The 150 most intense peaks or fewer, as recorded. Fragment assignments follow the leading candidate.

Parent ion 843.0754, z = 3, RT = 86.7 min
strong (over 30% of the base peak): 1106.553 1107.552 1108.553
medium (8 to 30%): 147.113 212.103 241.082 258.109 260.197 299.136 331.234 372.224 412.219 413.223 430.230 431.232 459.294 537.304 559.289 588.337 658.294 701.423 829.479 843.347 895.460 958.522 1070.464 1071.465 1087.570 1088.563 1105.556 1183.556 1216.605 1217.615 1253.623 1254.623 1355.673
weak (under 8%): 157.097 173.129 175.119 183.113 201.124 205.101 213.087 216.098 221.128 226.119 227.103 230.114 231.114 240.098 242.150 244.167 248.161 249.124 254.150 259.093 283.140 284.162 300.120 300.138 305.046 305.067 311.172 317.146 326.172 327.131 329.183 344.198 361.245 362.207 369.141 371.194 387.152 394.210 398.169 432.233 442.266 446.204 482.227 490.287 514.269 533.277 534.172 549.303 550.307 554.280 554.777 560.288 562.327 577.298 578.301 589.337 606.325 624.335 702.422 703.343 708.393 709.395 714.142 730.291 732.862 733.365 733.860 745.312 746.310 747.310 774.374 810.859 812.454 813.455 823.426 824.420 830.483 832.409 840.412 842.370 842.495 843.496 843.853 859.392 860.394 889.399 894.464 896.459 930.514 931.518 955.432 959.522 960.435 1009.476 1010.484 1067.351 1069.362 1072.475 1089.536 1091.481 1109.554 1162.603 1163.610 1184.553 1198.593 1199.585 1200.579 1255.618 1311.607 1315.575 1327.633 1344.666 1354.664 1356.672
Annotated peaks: 147.113 is y1 | 260.197 is y2 | 331.234 is y3 | 459.294 is y4 | 588.337 is y5 | 701.423 is y6 | 829.479 is y7 | 958.522 is y8 | 1087.570 is y9 | 1216.605 is y10 | 1344.666 is y11 | 157.097 is b1 | 254.150 is b2 | 537.304 is b5 | 624.335 is b6 | 840.412 is b8 | 955.432 is b9 | 1070.464 is b10 | 1183.556 is b11 | 1311.607 is b12 | 442.266 is y4-17 | 812.454 is y7-17 | 1198.593 is y10-18 | 1199.585 is y10-17 | 1327.633 is y11-17 | 606.325 is b6-18 | 284.162 is int(SPV) | 369.141 is int(QEE-18) | 371.194 is int(LQE) | 387.152 is int(QEE) | 589.337 is y5 13C | 702.422 is y6 13C | 813.455 is y7-17 13C | 830.483 is y7 13C | 959.522 is y8 13C | 1071.465 is b10 13C | 1072.475 is b10 13C2 | 1184.553 is b11 13C | 1200.579 is y10-17 13C | 1217.615 is y10 13C
Suggested sequence: [Carbamidomethyl]-VPSPVSSEDDLQEEEQLEQAIK - very likely, 90%
PTMs: carbamidomethylation on the N-terminus; Formula: C106H171N27O44; Monoisotopic mass: 2526.1973 Da; Share of listed intensity explained: 27%; Cleavages seen: 18 of 21; Protein match: Secretogranin-2 (Scg2, Q03517); Residues: 527-548; Organism: Mus musculus; Neutral mass: 2526.204 Da; Order not fixed by the main ion series: S3-V5, S7-E8

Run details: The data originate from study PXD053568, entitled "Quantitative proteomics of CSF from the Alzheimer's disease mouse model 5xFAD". In terms of species, the sample is from Mus musculus. Recorded for this sample: material: cerebrospinal fluid. enzyme=trypsin. MS instrument: Q Exactive HF | fragmentation: HCD.